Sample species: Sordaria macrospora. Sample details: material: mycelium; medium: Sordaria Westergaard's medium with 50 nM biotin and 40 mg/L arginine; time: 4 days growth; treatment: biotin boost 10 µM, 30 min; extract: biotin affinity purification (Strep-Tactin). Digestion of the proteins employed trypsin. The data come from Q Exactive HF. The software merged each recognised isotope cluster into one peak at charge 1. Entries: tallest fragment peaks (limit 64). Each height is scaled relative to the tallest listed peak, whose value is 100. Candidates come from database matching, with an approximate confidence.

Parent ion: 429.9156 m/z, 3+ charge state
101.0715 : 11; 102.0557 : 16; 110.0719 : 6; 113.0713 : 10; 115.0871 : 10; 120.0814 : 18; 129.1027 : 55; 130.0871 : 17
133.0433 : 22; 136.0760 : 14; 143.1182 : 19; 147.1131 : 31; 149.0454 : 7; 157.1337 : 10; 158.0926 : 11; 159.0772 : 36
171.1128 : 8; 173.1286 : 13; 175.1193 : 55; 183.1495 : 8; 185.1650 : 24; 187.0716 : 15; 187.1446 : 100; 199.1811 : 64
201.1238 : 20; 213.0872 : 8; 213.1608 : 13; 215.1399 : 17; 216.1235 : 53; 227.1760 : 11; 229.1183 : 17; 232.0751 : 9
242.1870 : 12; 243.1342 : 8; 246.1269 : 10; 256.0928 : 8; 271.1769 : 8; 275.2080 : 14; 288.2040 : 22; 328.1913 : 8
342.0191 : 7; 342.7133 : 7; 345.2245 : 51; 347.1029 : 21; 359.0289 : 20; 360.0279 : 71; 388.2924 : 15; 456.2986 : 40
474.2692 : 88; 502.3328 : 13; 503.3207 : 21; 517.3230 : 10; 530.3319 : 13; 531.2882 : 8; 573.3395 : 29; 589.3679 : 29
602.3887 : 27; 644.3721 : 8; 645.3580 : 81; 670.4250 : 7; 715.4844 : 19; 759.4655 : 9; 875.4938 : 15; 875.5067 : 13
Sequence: LIDAC[Carbamidomethyl]LVDLKK, confident, 99%
PTMs: carbamidomethylation on C5
Mass error: -1.4 ppm
Taxon: Sordaria macrospora
Observed mass: 1286.725 Da
Matched peaks: 199.1811 = a2, 129.1027 = y1-H2O, 147.1131 = y1, 602.3887 = y5, 133.0433 = C(cam) immonium, 503.3207 = y4, 130.0871 = y1-NH3, 388.2924 = y3, 275.2080 = y2, 875.5067 = y7, 227.1760 = b2, 644.3721 = precursor++, 531.2882 = y9++